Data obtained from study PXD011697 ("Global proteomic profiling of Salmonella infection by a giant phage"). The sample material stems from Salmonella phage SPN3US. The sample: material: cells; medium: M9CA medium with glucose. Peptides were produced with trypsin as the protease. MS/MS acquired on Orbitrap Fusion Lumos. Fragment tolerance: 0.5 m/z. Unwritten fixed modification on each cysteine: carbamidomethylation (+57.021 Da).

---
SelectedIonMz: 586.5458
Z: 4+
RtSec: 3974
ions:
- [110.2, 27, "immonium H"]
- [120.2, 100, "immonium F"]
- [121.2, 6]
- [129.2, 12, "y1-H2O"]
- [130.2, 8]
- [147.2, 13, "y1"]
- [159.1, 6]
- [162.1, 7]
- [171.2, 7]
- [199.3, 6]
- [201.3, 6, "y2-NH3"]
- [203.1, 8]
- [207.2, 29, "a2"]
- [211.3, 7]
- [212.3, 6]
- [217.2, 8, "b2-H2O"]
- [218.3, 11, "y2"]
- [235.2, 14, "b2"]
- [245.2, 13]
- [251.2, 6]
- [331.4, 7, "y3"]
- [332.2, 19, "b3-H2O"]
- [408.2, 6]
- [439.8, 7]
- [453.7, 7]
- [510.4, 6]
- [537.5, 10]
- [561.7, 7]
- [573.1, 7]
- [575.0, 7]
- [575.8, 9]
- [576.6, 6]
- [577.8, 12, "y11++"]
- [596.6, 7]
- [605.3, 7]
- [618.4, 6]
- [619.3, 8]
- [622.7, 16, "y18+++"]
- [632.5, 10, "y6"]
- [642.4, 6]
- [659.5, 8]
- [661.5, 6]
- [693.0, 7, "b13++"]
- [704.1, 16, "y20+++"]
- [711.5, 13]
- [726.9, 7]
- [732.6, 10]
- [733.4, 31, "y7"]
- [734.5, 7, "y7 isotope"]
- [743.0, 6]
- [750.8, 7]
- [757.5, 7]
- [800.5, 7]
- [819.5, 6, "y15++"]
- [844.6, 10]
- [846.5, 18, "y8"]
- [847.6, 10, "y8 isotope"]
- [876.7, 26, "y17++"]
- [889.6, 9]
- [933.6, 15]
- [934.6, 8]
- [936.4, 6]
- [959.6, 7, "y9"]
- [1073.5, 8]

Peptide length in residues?
22 residues.

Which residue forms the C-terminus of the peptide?
Lysine, i.e. K.

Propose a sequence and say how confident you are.
1. FSDEIGGHLM[+15.9949]SGHIITTAEIAK (confidence 99%)

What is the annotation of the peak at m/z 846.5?
m/z 846.5 is assigned as y8, that is, the last 8 residues (ITTAEIAK), charge 1+.

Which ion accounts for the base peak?
m/z 120.2: immonium F, the immonium ion of phenylalanine.

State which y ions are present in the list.
y1, y2, y3, y6, y7, y8, y9, y11, y15, y17, y18 and y20.